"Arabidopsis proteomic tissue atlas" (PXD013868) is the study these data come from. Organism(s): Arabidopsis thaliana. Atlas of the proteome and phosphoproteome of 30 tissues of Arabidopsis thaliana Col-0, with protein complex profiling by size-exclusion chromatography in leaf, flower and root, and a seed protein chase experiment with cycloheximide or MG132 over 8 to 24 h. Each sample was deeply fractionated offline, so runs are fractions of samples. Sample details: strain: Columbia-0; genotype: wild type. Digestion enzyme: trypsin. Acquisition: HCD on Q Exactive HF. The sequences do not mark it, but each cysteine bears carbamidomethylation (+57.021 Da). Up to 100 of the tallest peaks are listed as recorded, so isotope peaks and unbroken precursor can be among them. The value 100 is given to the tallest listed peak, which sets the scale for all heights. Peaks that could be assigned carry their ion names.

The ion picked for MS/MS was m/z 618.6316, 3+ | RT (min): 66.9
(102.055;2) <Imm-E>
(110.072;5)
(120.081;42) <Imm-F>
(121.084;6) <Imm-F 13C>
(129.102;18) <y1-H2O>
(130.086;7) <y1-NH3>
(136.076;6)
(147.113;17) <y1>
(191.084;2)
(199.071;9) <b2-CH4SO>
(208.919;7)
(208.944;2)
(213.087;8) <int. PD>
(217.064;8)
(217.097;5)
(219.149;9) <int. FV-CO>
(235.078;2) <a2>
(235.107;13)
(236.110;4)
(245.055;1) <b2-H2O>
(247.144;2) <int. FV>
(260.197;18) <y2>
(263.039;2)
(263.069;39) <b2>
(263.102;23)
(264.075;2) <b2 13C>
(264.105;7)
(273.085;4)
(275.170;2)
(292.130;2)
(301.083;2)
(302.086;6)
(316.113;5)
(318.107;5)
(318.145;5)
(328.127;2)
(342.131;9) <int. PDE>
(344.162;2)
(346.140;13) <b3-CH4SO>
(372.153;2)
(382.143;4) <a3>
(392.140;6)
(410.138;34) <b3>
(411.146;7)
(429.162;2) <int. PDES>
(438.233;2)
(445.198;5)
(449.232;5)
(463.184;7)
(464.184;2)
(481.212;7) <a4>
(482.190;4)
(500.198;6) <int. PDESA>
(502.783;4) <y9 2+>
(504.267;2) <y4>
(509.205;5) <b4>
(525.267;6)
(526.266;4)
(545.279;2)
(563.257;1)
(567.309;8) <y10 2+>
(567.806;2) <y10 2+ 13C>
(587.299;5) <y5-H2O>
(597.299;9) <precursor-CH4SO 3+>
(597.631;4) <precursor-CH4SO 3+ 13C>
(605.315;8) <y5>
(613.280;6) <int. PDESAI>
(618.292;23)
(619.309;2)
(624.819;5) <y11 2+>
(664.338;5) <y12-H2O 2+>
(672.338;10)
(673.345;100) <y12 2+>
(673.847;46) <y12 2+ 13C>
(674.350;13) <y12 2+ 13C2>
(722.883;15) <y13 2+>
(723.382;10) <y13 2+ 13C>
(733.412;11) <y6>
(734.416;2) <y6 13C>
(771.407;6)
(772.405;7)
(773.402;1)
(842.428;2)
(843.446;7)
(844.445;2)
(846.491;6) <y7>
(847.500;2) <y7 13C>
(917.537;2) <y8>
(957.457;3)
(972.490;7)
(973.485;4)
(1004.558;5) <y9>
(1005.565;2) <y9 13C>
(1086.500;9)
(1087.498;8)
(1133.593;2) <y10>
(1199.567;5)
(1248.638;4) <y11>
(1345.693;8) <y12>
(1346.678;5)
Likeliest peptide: M[+15.9949]DFVPDESAIKTDEIK (confidence 99%)
Formula: C80H128N18O30S
Apparently also in the isolation window: FDEAVFSYQK (2+, m/z 617.29): 263.102 (b2), 275.170 (y2), 438.233 (y3), 463.184 (b4), 525.267 (y4), 672.338 (y5), 771.407 (y6)